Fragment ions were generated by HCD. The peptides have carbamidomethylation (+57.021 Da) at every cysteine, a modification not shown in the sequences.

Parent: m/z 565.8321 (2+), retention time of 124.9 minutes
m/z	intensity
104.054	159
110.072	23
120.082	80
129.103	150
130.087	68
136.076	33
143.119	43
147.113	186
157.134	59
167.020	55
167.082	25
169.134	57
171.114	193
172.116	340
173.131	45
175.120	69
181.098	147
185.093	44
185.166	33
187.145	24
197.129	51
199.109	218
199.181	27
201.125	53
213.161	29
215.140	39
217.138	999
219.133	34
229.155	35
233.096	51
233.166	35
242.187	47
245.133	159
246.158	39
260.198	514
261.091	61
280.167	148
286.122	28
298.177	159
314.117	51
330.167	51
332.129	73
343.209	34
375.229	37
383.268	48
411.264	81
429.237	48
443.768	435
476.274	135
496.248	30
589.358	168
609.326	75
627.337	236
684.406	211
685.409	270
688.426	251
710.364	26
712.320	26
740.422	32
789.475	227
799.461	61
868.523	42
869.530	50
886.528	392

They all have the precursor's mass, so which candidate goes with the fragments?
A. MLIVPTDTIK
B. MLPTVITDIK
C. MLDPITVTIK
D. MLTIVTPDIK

Answer: B
Matched b and y ions: 6 for A, 10 for B, 5 for C and 6 for D.

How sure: 0.99
Assignments:
ion	m/z
y1	147.113
y2	260.198
y3	375.229
y4	476.274
y5	589.358
y6	688.426
y7	789.475
y8	886.528
y8^2+	443.768
b2	245.133
y1-H2O	129.103
y1-NH3	130.087
y2-H2O	242.187
y8-H2O	868.523
a2	217.138
PT-CO internal	171.114
PT-H2O internal	181.098
VI-CO internal	185.166
IT-CO internal	187.145
IT-H2O internal	197.129
PT internal	199.109
TV internal	201.125
VI internal	213.161
IT internal	215.140
PTV-H2O internal	280.167
PTV internal	298.177
ITD internal	330.167
LPTV internal	411.264
VITD internal	429.237
PTVITD internal	627.337
M immonium	104.054